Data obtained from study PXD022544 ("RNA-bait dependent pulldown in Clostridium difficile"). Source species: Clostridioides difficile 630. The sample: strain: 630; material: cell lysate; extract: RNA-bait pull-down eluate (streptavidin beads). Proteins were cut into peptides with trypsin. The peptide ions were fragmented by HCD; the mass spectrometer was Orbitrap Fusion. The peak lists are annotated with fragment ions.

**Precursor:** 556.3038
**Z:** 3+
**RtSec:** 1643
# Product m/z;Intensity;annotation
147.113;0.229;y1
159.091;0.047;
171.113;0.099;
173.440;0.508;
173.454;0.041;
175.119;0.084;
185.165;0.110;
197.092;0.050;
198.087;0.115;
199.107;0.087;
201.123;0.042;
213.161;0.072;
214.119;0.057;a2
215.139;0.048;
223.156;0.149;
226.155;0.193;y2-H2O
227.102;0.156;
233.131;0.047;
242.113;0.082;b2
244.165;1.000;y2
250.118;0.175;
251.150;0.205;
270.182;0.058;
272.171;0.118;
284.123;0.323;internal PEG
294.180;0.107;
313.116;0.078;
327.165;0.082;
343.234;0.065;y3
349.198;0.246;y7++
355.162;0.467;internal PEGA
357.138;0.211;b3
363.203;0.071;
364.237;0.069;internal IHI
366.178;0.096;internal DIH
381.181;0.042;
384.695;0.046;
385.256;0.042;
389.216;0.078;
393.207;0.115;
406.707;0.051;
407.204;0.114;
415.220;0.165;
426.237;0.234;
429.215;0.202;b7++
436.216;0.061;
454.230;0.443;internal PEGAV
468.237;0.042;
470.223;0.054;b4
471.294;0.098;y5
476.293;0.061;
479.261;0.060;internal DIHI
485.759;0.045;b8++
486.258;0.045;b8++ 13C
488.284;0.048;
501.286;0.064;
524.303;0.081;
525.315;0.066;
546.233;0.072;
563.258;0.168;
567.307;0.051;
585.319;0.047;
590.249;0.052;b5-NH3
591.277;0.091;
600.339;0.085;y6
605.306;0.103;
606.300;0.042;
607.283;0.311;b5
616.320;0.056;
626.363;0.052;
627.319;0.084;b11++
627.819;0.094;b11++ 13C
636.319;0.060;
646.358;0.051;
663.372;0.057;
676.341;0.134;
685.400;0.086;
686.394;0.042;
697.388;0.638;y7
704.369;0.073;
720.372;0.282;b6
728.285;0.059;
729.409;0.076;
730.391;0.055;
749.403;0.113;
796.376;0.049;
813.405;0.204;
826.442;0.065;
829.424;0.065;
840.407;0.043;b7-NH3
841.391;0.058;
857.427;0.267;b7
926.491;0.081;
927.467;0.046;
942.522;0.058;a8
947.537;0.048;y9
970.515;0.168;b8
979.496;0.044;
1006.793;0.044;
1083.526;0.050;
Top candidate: [+26.0157]-TNDIHIHIPEGAVPK
Match confidence: very likely
Mods: an acetaldehyde adduct on the N-terminus; Theoretical neutral mass: 1665.8839 Da; Explained intensity: 50%; Backbone bonds with an ion: 13 of 14; Organism: Clostridioides difficile; Observed mass: 1665.890 Da; Residues the ladder does not order: T1-N2